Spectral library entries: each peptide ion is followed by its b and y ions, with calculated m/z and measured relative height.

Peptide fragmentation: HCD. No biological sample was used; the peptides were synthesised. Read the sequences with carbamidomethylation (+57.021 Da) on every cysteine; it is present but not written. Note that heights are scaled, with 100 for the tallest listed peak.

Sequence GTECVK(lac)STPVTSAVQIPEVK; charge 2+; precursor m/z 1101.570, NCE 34
147.113 9 y1
159.076 6 b2
246.181 24 y2
288.119 9 b3
472.277 100 y4
585.361 15 y5
713.419 10 y6
812.488 7 y7
883.525 7 y8
970.557 7 y9
1071.604 9 y10
1267.726 45 y12
1368.773 7 y13
1455.805 19 y14
1655.921 6 y15

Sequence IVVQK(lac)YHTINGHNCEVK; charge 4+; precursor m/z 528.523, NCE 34
147.113 80 y1
213.160 100 b2
246.181 62 y2
312.228 5 b3
375.224 6 y3
391.189 63 y10(3+)
422.193 19 y7(2+)
535.756 3 y9(2+)
843.378 20 y7
982.986 14 b16(2+)

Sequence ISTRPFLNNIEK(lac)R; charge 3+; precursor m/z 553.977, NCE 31
175.119 71 y1
201.123 68 b2
302.171 8 b3
309.184 2 y4(2+)
351.700 5 b6(2+)
375.235 35 y2
408.242 2 b7(2+)
465.264 9 b8(2+)
504.278 92 y3
522.285 25 b9(2+)
555.325 67 b5
601.830 1 y9(2+)
617.362 52 y4
643.349 7 b11(2+)
702.393 35 b6
730.404 29 y11(2+)
731.405 61 y5
773.920 100 y12(2+)
815.477 13 b7
845.448 44 y6
929.520 21 b8
958.532 4 y7
1043.563 26 b9
1105.600 2 y8
1202.653 1 y9
1285.690 3 b11

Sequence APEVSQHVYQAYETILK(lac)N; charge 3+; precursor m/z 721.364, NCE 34
133.061 70 y1
169.097 16 b2
298.140 25 b3
333.177 100 y2
397.208 12 b4
446.261 14 y3
506.248 7 b9(2+)
570.278 61 b10(2+)
605.796 75 b11(2+)
687.328 24 b12(2+)
707.367 18 y11(2+)
749.358 21 b7
751.849 34 b13(2+)
802.373 17 b14(2+)
848.426 32 b8
883.441 6 y14(2+)
1011.489 27 b9
1139.548 56 b10
1210.585 65 b11
1373.648 16 b12
1603.739 9 b14

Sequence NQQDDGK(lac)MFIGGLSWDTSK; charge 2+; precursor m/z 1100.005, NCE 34
147.113 22 y1
234.145 17 y2
243.109 43 b2
335.193 24 y3
371.167 16 b3
450.219 30 y4
601.221 9 b5
636.299 23 y5
723.331 46 y6
836.415 13 y7
893.436 26 y8
950.458 100 y9
1063.542 37 y10
1210.610 31 y11
1341.651 29 y12
1598.788 9 y14

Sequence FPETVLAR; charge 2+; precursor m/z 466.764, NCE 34
175.119 25 y1
245.128 10 b2
246.156 7 y2
359.240 17 y3
374.171 3 b3
393.229 48 y7(2+)
458.309 21 y4
559.356 90 y5
687.371 4 b6
688.399 100 y6
785.452 38 y7

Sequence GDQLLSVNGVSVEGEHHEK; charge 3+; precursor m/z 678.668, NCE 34
147.113 64 y1
173.056 73 b2
301.114 86 b3
413.214 20 y3
414.198 19 b4
550.273 16 y4
661.310 21 y12(2+)
736.337 31 y6
754.360 31 y14(2+)
810.902 19 y15(2+)
811.394 26 b16(2+)
865.380 36 y7
884.447 35 b9
964.448 30 y8
1051.480 100 y9
1150.549 16 y10
1207.570 37 y11
1321.613 34 y12

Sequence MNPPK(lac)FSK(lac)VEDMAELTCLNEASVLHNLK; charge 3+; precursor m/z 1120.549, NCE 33
147.113 18 y1
246.091 77 b2
260.197 14 y2
343.143 4 b3
374.240 45 y3
440.196 3 b4
511.299 82 y4
562.807 10 y10(2+)
587.302 41 b9(2+)
624.383 69 y5
640.312 6 b5
709.337 4 b11(2+)
723.451 21 y6
774.857 4 b12(2+)
787.381 13 b6
810.483 54 y7
881.520 63 y8
1010.563 43 y9
1074.529 9 b8
1124.606 100 y10
1173.597 77 b9
1237.690 54 y11
1302.640 4 b10
1417.667 6 b11
1509.252 6 y25(2+)
1548.707 5 b12

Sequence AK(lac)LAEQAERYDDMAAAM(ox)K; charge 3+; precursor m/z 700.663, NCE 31
147.113 25 y1
272.160 100 b2
294.148 12 y2
319.654 1 y6(2+)
365.185 10 y3
377.167 1 y7(2+)
385.245 24 b3
436.222 9 y4
456.282 3 b4
507.260 4 y5
516.212 1 y9(2+)
594.263 2 y10(2+)
638.300 8 y6
658.784 3 y11(2+)
674.331 2 b11(2+)
694.303 4 y12(2+)
731.844 1 b12(2+)
753.327 2 y7
758.332 7 y13(2+)
822.853 10 y14(2+)
832.883 1 b14(2+)
858.372 34 y15(2+)
868.354 1 y8
914.914 48 y16(2+)
1014.972 1 y17(2+)
1031.417 1 y9
1187.518 1 y10
1387.598 1 y12
1462.681 1 b12
1515.657 1 y13

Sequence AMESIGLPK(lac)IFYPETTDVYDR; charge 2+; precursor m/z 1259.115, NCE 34
175.119 100 y1
203.085 14 b2
552.278 63 y4
869.400 15 y7
1095.495 58 y9
1258.559 31 y10
1405.627 38 y11
1815.880 35 y14